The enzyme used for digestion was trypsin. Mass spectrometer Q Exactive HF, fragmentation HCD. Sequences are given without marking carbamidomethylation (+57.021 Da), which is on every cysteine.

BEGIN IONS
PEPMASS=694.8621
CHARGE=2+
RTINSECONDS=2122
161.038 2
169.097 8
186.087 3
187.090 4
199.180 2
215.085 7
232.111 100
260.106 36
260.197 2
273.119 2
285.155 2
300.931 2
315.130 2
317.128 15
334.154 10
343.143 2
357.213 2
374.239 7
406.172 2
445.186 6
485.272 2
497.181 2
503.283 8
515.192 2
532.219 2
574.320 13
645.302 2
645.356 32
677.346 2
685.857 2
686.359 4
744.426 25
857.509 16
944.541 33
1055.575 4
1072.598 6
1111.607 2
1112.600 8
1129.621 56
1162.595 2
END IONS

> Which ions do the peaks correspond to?
260.197 (y2), 374.239 (y3), 503.283 (y4), 574.320 (y5), 645.356 (y6), 744.426 (y7), 857.509 (y8), 944.541 (y9), 1072.598 (y10), 1129.621 (y11), 260.106 (b2), 317.128 (b3), 445.186 (b4), 532.219 (b5), 645.302 (b6), 357.213 (y3-NH3), 485.272 (y4-H2O), 1055.575 (y10-NH3), 1111.607 (y11-H2O), 1112.600 (y11-NH3), 515.192 (b5-NH3), 232.111 (a2), 685.857 (precursor-H2O²⁺), 186.087 (int. GQ), 273.119 (int. GQS), 285.155 (int. VGQ), 315.130 (int. AEN)

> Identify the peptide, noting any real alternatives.
#1 CVGQSLVAAENLK: 99%

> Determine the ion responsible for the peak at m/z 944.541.
Assignment for m/z 944.541: y9, i.e. the last 9 residues (SLVAAENLK), charge 1+.

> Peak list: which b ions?
b2, b3, b4, b5 and b6.